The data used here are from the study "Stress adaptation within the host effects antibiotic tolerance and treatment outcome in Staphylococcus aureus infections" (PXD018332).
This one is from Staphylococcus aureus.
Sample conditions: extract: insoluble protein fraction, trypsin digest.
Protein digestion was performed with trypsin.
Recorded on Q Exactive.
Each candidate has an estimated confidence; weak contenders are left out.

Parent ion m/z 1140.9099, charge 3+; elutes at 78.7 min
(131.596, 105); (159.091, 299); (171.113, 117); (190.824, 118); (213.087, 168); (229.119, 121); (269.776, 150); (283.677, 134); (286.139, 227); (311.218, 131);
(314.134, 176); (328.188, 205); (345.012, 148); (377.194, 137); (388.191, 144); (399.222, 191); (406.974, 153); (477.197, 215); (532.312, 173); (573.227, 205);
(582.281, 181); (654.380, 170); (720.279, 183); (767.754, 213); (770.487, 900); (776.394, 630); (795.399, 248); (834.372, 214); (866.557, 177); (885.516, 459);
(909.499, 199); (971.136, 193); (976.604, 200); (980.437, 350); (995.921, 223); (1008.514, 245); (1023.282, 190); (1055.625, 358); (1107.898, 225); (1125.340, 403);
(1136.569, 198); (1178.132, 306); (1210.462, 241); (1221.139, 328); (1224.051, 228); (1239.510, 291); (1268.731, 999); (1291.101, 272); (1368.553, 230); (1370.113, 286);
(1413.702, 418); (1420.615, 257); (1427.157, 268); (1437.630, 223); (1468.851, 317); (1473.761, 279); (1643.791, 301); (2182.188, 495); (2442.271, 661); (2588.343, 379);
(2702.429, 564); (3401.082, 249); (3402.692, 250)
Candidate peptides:
- TPDYNELFSGDPTWVTESIGGVGIDGRPLVTK	very likely, 90%
PTMs: none; Chemical formula: C153H234N38O51; Theoretical neutral mass: 3419.6885 Da; Precursor mass error: +5.7 ppm; Backbone bonds with an ion: 12 of 31; Protein: Formate acetyltransferase (pflB, Q99WZ7); Location: 316-347; Species: Staphylococcus aureus; Observed mass: 3419.708 Da
Peak identities:
(131.596, 105) <?>; (159.091, 299) <W immonium>; (171.113, 117) <a2>; (190.824, 118) <?>; (213.087, 168) <?>; (229.119, 121) <?>; (269.776, 150) <?>; (283.677, 134) <?>; (286.139, 227) <a3>; (311.218, 131) <?>;
(314.134, 176) <b3>; (328.188, 205) <?>; (345.012, 148) <?>; (377.194, 137) <?>; (388.191, 144) <?>; (399.222, 191) <?>; (406.974, 153) <?>; (477.197, 215) <b4>; (532.312, 173) <?>; (573.227, 205) <b5-H2O>;
(582.281, 181) <?>; (654.380, 170) <?>; (720.279, 183) <b6>; (767.754, 213) <?>; (770.487, 900) <y7>; (776.394, 630) <?>; (795.399, 248) <?>; (834.372, 214) <?>; (866.557, 177) <?>; (885.516, 459) <y8>;
(909.499, 199) <?>; (971.136, 193) <?>; (976.604, 200) <?>; (980.437, 350) <b8>; (995.921, 223) <?>; (1008.514, 245) <?>; (1023.282, 190) <?>; (1055.625, 358) <y10>; (1107.898, 225) <?>; (1125.340, 403) <?>;
(1136.569, 198) <?>; (1178.132, 306) <?>; (1210.462, 241) <?>; (1221.139, 328) <y24(2+)>; (1224.051, 228) <?>; (1239.510, 291) <b11>; (1268.731, 999) <y13>; (1291.101, 272) <?>; (1368.553, 230) <?>; (1370.113, 286) <?>;
(1413.702, 418) <?>; (1420.615, 257) <?>; (1427.157, 268) <?>; (1437.630, 223) <b13>; (1468.851, 317) <y15>; (1473.761, 279) <?>; (1643.791, 301) <?>; (2182.188, 495) <y21>; (2442.271, 661) <?>; (2588.343, 379) <y25>;
(2702.429, 564) <?>; (3401.082, 249) <?>; (3402.692, 250) <?>